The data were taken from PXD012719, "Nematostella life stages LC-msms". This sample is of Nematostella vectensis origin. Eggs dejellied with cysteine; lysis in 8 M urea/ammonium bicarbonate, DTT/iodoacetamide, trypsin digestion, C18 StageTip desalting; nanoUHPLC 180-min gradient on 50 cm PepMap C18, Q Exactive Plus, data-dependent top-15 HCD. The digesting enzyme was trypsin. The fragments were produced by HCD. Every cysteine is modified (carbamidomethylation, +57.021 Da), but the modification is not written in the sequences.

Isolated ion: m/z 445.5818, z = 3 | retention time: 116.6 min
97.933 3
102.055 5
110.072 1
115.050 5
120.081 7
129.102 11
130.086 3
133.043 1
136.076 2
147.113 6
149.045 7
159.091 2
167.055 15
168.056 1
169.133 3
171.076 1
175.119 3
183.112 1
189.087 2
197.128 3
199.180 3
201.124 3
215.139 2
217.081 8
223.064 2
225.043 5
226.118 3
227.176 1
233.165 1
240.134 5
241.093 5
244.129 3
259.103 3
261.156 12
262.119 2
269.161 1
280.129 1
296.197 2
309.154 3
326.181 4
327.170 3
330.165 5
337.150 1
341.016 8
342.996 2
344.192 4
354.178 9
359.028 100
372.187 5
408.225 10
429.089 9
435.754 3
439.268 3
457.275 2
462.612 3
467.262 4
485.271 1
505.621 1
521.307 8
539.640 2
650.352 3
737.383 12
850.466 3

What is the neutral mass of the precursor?
Result 1333.724 Da; calc: (m/z − 1.00728) × 3.

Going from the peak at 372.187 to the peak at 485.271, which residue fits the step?
Between the peaks lies a gap of 113.084, matching leucine or isoleucine (L/I), for which the residue mass is 113.084.

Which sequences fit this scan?
GGGSILLSELFNK
Match confidence: confident
Other possibilities: -

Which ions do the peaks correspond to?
{"y2": 261.156, "y6": 737.383, "y1-H2O": 129.102, "y3": 408.225, "b5-H2O": 354.178, "y4": 521.307, "imm. F": 120.081, "y1": 147.113, "b4-H2O": 241.093, "internal LSE": 330.165, "b5": 372.187, "b2": 115.050, "imm. E": 102.055, "a5": 344.192, "b6-H2O": 467.262, "y5": 650.352, "y7": 850.466, "y1-NH3": 130.086, "y2-NH3": 244.129, "b4": 259.103, "a6": 457.275, "b6": 485.271}